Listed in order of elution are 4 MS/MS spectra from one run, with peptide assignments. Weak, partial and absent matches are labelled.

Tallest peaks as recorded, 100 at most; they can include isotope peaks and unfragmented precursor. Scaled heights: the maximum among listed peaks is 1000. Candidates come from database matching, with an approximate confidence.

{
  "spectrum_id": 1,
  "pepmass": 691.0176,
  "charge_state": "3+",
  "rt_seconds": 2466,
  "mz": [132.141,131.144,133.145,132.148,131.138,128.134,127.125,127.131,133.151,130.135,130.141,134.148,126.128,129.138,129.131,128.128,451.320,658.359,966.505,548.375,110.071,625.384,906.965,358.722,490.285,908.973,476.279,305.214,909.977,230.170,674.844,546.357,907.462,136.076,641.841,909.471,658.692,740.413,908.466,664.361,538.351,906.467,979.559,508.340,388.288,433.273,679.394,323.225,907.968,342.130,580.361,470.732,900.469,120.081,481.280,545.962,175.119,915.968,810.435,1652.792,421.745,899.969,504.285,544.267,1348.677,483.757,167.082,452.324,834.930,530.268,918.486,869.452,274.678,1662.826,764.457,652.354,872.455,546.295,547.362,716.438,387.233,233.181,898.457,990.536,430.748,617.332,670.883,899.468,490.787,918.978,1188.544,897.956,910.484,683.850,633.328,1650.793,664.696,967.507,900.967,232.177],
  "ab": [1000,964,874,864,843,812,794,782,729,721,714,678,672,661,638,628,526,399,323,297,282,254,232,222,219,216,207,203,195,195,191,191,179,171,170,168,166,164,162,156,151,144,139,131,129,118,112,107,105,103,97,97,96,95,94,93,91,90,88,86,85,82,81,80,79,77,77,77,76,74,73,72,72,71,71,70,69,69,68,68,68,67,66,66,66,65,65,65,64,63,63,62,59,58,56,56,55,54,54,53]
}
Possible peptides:
* [+304.2071]-SRVS[+79.9663]GSFPEDSSK[+304.2071] (prob. 0.99)
Mods: a TMTpro tag on the N-terminus, phosphorylation on S4 and a TMTpro tag on K13; Formula: C73[13C]14H142N19[15N]4O32P; Theoretical neutral mass: 2070.0280 Da; Precursor mass error: +1.4 ppm; Neutral mass: 2070.031 Da; Specificity: one end was not made by the enzyme
Peak annotations: 132.141 -> reporter ion | 131.144 -> reporter ion | 133.145 -> reporter ion | 132.148 -> reporter ion | 131.138 -> reporter ion | 128.134 -> reporter ion | 127.125 -> reporter ion | 127.131 -> reporter ion | 133.151 -> reporter ion | 130.135 -> reporter ion | 130.141 -> reporter ion | 134.148 -> reporter ion | 126.128 -> reporter ion | 129.138 -> reporter ion | 129.131 -> reporter ion | 128.128 -> reporter ion | 451.320 -> y1+ | 658.359 -> precursor-H3PO4+++ | 966.505 -> y6+ | 625.384 -> y3+ | 358.722 -> b4-H3PO4++ | 305.214 -> whole tag | 674.844 -> b10-H3PO4++ | 658.692 -> precursor-H3PO4+++ 13C | 740.413 -> y4+ | 538.351 -> y2+ | 342.130 -> internal PED | 470.732 -> b6-H2O++ | 120.081 -> F immonium | 504.285 -> b7-H3PO4++ | 544.267 -> b7-H2O++ | 1348.677 -> b10-H3PO4+ | 483.757 -> y6++ | 452.324 -> y1+ 13C | 869.452 -> y5+ | 274.678 -> b2++ | 716.438 -> b4-H3PO4+ | 387.233 -> b5-H3PO4++ | 430.748 -> b6-H3PO4++ | 617.332 -> b9-H3PO4++ | 967.507 -> y6+ 13C

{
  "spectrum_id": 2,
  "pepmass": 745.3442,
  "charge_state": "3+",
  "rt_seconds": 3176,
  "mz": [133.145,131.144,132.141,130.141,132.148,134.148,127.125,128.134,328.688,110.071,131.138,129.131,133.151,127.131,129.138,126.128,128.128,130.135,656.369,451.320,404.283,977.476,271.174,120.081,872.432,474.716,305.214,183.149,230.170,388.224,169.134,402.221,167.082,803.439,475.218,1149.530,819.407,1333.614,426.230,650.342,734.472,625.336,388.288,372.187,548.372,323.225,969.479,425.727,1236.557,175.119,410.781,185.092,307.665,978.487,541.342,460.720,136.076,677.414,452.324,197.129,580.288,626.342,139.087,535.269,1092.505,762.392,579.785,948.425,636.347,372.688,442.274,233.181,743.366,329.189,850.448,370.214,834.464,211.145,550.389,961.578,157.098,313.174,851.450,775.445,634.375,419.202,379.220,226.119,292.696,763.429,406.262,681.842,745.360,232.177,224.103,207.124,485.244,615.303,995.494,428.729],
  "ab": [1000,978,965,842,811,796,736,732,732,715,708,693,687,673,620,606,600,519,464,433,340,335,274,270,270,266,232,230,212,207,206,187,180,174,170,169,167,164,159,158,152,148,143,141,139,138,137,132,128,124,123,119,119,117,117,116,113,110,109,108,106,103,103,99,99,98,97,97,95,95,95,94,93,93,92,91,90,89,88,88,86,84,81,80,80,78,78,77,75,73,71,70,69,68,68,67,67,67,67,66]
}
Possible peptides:
* [+304.2071]-VHDFPSGN[+0.9840]GT[+79.9663]GGSFSLNR (prob. 0.50)
Neutral mass: 2233.011 Da
Peak annotations: 133.145 -> reporter ion | 131.144 -> reporter ion | 132.141 -> reporter ion | 130.141 -> reporter ion | 132.148 -> reporter ion | 134.148 -> reporter ion | 127.125 -> reporter ion | 128.134 -> reporter ion | 328.688 -> b3++ | 110.071 -> H immonium | 131.138 -> reporter ion | 129.131 -> reporter ion | 133.151 -> reporter ion | 127.131 -> reporter ion | 129.138 -> reporter ion | 126.128 -> reporter ion | 128.128 -> reporter ion | 130.135 -> reporter ion | 656.369 -> b3+ | 404.283 -> b1+ | 977.476 -> y10-H3PO4+ | 271.174 -> b2++ | 120.081 -> F immonium | 305.214 -> whole tag | 402.221 -> b4++ | 803.439 -> b4+ | 1149.530 -> y12-H3PO4+ | 819.407 -> y8-H2O+ | 1333.614 -> y14-H3PO4+ | 1236.557 -> y13-H3PO4+ | 175.119 -> y1+ | 978.487 -> y10-H3PO4+ 13C | 541.342 -> b2+ | 580.288 -> b8++ | 1092.505 -> y11-H3PO4+ | 762.392 -> y7-H2O+ | 636.347 -> y5+ | 329.189 -> b3++ 13C | 775.445 -> a4+

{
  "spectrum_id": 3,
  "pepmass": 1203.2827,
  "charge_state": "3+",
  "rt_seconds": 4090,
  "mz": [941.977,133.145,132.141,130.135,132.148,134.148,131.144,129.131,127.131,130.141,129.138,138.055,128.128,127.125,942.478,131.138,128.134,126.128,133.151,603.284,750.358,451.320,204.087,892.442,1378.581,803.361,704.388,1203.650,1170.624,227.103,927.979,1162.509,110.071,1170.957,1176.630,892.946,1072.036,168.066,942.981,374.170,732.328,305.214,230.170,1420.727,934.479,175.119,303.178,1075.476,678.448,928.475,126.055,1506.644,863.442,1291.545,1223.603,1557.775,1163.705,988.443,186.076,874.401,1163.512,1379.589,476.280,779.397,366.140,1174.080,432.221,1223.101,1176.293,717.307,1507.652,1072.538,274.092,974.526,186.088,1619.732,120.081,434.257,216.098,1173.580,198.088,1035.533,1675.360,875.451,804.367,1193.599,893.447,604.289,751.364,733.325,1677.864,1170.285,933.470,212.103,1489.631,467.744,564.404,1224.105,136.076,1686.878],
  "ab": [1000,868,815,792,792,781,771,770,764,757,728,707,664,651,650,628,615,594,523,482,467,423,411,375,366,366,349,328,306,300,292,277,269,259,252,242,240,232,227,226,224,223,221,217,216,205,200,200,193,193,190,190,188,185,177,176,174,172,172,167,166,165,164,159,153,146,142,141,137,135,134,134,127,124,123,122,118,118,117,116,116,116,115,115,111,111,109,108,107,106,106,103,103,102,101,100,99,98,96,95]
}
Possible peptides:
* [+304.2071]-GNIDGNVSC[+57.0215]SENLVANTARS[+79.9663]PQFINLK[+304.2071] with an M+1 precursor (prob. 0.70)
* [+304.2071]-GNIDGNVS[+79.9663]C[+57.0215]SENLVANTARSPQFINLK[+304.2071] with an M+1 precursor (prob. 0.15)
* [+304.2071]-GNIDGNVSC[+57.0215]S[+79.9663]ENLVANTARSPQFINLK[+304.2071] with an M+1 precursor (prob. 0.05)
Localization is not certain.
Neutral mass: 3606.826 Da (M+1 peak)
Peak annotations for the leading candidate: 133.145 -> reporter ion | 132.141 -> reporter ion | 130.135 -> reporter ion | 132.148 -> reporter ion | 134.148 -> reporter ion | 131.144 -> reporter ion | 129.131 -> reporter ion | 127.131 -> reporter ion | 130.141 -> reporter ion | 129.138 -> reporter ion | 128.128 -> reporter ion | 127.125 -> reporter ion | 131.138 -> reporter ion | 128.134 -> reporter ion | 126.128 -> reporter ion | 133.151 -> reporter ion | 451.320 -> y1+ | 704.388 -> b4+ | 1170.624 -> precursor-H3PO4+++ 13C | 1170.957 -> precursor-H3PO4+++ 13C2 | 305.214 -> whole tag | 678.448 -> y3+ | 1557.775 -> y25-NH3++ | 1163.705 -> y7+ | 476.280 -> b2+ | 1174.080 -> b20-H3PO4++ 13C | 974.526 -> b7+ | 120.081 -> F immonium | 1173.580 -> b20-H3PO4++ | 875.451 -> b6+ | 1170.285 -> precursor-H3PO4+++ | 564.404 -> y2+

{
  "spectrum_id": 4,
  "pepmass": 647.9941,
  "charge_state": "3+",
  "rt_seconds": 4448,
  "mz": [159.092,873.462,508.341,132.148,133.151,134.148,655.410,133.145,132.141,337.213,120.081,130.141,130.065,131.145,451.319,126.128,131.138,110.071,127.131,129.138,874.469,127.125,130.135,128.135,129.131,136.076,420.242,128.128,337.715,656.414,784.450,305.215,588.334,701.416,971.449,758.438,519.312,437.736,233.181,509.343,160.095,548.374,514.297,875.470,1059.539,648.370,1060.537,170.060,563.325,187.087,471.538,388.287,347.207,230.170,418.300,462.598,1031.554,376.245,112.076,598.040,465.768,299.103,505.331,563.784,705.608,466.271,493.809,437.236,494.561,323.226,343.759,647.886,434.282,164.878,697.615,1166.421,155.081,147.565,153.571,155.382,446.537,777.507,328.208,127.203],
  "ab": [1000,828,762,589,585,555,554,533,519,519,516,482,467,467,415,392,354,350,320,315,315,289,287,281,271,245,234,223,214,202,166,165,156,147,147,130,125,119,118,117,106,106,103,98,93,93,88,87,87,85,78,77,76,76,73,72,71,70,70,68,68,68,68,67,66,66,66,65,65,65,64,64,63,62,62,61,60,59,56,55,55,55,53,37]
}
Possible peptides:
* [+304.2071]-DVS[+79.9663]LGDWEFGK[+304.2071] with an M+1 precursor (prob. 0.99)
Mods: a TMTpro tag on the N-terminus, phosphorylation on S3 and a TMTpro tag on K11; Formula: C73[13C]14H132N15[15N]4O28P; Theoretical neutral mass: 1939.9578 Da; Neutral mass: 1940.960 Da (M+1 peak)
Peak annotations: 159.092 -> W immonium | 873.462 -> b6-H3PO4+ | 508.341 -> y2+ | 132.148 -> reporter ion | 133.151 -> reporter ion | 134.148 -> reporter ion | 655.410 -> y3+ | 133.145 -> reporter ion | 132.141 -> reporter ion | 120.081 -> F immonium | 130.141 -> reporter ion | 131.145 -> reporter ion | 451.319 -> y1+ | 126.128 -> reporter ion | 131.138 -> reporter ion | 127.131 -> reporter ion | 129.138 -> reporter ion | 874.469 -> b6-H3PO4+ 13C | 127.125 -> reporter ion | 130.135 -> reporter ion | 128.135 -> reporter ion | 129.131 -> reporter ion | 420.242 -> b1+ | 128.128 -> reporter ion | 656.414 -> y3+ 13C | 784.450 -> y4+ | 305.215 -> whole tag | 588.334 -> b3-H3PO4+ | 701.416 -> b4-H3PO4+ | 971.449 -> b6+ | 758.438 -> b5-H3PO4+ | 519.312 -> b2+ | 509.343 -> y2+ 13C | 160.095 -> W immonium 13C | 875.470 -> b6-H3PO4+ 13C2 | 1059.539 -> b7-H3PO4+ | 1060.537 -> b7-H3PO4+ 13C | 328.208 -> y3++

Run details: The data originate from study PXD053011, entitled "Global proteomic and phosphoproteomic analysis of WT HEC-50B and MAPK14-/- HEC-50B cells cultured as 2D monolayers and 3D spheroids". Sampled organism(s): Homo sapiens. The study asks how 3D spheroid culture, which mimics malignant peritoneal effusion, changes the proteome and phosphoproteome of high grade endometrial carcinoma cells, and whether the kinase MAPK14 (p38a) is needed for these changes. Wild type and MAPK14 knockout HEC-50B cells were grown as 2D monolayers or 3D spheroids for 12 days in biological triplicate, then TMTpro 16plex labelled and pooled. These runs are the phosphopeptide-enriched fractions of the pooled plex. Conditions of this sample: strain: HEC-50B; material: cells; time: 12 days culture; extract: phosphopeptides (Fe-NTA enrichment); mixed conditions: wild type and MAPK14 knockout, 2D monolayer and 3D spheroid; fraction: 2. Enzyme used for proteolysis: trypsin. The measurements used Orbitrap Exploris 480 as the mass spectrometer and HCD for fragmentation.